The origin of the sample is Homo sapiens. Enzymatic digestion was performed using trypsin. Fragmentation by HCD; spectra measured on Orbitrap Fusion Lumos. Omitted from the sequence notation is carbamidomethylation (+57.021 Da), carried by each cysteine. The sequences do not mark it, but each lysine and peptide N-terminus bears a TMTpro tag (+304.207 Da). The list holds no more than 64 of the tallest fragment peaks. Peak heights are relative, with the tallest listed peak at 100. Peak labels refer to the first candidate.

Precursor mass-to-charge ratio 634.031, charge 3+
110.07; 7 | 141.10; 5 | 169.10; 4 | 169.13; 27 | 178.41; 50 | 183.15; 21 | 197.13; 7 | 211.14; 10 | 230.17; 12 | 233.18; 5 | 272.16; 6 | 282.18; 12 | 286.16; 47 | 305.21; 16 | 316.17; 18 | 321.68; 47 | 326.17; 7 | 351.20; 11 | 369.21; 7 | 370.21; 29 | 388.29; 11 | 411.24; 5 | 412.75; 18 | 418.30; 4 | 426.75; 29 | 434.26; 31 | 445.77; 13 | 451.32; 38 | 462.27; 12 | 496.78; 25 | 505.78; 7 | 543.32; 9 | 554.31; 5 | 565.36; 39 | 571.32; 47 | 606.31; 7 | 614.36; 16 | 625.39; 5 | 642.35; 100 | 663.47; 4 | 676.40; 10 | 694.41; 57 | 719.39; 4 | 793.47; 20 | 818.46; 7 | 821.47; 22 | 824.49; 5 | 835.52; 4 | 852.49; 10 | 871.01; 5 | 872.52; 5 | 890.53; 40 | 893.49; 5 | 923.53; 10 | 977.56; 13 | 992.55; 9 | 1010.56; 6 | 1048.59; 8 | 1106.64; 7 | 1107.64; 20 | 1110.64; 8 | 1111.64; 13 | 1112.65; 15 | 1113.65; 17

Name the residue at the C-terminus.
Lysine, K.

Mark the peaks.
[(110.07, "H immonium"), (141.10, "internal AP-CO"), (169.10, "internal AP"), (169.13, "internal PV-CO"), (183.15, "internal PL-CO"), (197.13, "internal PV"), (211.14, "internal PL"), (282.18, "internal APL"), (286.16, "b2^2+"), (305.21, "tag ion"), (321.68, "b3^2+"), (326.17, "internal PVE"), (369.21, "internal PLAS"), (370.21, "b4^2+"), (426.75, "b5^2+"), (434.26, "b1"), (445.77, "y5^2+"), (451.32, "y1"), (462.27, "b6^2+"), (496.78, "b7-H2O^2+"), (505.78, "b7^2+"), (543.32, "a2"), (554.31, "b8^2+"), (565.36, "y2"), (571.32, "b2"), (614.36, "a3"), (642.35, "b3"), (676.40, "y3-H2O"), (694.41, "y3"), (793.47, "y4"), (824.49, "a5"), (852.49, "b5"), (872.52, "y5-H2O"), (890.53, "y5"), (923.53, "b6"), (977.56, "y6"), (992.55, "b7-H2O"), (1010.56, "b7"), (1048.59, "y7")]

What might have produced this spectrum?
EHAPLASPVENK, probability 99%

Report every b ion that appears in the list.
b1, b2, b3, b4, b5, b6, b7 and b8.

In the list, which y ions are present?
y1, y2, y3, y4, y5, y6 and y7.

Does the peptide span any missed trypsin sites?
Zero.